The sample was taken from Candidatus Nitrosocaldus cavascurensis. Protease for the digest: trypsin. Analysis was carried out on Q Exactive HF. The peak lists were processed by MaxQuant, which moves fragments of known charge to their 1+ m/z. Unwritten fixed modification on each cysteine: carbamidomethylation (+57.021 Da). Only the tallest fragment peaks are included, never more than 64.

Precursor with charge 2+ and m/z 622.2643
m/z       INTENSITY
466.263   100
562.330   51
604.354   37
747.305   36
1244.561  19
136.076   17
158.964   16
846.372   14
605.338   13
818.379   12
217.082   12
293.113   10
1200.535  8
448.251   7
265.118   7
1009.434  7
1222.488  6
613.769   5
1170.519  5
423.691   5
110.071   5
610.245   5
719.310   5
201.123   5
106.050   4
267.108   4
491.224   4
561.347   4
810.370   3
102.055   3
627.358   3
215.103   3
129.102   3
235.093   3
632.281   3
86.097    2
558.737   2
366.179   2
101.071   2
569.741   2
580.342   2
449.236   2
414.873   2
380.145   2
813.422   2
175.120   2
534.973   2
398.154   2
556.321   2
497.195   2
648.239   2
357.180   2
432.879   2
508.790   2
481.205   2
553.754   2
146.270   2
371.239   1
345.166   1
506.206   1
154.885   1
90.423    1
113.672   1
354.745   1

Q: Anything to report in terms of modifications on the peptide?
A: No, nothing to report.

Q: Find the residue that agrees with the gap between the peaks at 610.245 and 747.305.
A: The two peaks differ by 137.060; this matches histidine (H), residue mass 137.059.

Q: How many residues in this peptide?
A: It contains 10 residues.

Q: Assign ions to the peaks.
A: 747.31 b6, 136.08 immonium Y, 846.37 b7, 818.38 a7, 217.08 y2-18, 1009.43 b8, 423.69 b7^2, 110.07 immonium H, 610.25 b5, 719.31 a6, 106.05 y1, 102.06 immonium E, 215.10 b2, 235.09 y2, 366.18 internal EHV, 569.74 b9^2, 380.15 y3-18, 398.15 y3, 481.21 b4, 506.21 y8-18^2

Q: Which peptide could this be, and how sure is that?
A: VDEHEHVYES (0.99)

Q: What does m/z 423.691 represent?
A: The m/z 423.691 peak is b7^2, meaning the first 7 residues (VDEHEHV), charge 2+.

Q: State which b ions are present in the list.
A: b2, b4, b5, b6, b7, b8 and b9.